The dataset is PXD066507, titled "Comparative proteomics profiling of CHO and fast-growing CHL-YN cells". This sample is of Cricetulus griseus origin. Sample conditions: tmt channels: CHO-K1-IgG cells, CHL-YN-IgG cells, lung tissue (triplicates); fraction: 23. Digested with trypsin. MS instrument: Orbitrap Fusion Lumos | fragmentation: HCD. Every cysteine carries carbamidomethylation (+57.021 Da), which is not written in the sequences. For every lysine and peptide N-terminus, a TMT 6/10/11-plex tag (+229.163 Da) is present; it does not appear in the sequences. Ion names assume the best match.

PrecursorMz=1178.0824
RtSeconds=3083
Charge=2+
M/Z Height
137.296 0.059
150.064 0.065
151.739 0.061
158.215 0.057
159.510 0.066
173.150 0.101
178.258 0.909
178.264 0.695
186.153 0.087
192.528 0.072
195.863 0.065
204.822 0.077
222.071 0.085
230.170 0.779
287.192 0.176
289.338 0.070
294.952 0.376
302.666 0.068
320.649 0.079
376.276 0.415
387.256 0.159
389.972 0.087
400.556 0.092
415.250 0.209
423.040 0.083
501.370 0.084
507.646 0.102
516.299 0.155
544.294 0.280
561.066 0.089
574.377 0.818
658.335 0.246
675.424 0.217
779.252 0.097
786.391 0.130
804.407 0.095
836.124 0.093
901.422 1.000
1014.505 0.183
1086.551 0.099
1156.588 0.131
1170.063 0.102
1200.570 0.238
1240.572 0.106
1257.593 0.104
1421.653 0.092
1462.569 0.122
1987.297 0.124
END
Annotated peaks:
mz,ion
230.17,cleaved tag
287.19,b1
376.28,y1
387.26,a2
415.25,b2
516.30,a3
544.29,b3
574.38,y3
658.34,b4
675.42,y4
786.39,b5
901.42,b6
1014.51,b7
1200.57,b9
1240.57,b10-NH3
1257.59,b10
Suggested sequence: GQENQDIADGYMETPTK
Match confidence: 99%
Competing matches: -
Mods: only the fixed ones
Molecular formula: C94[13C]8H161N23[15N]2O36S
Error: +1.6 ppm
Intensity explained: 54%
Precursor neutral mass: 2354.150 Da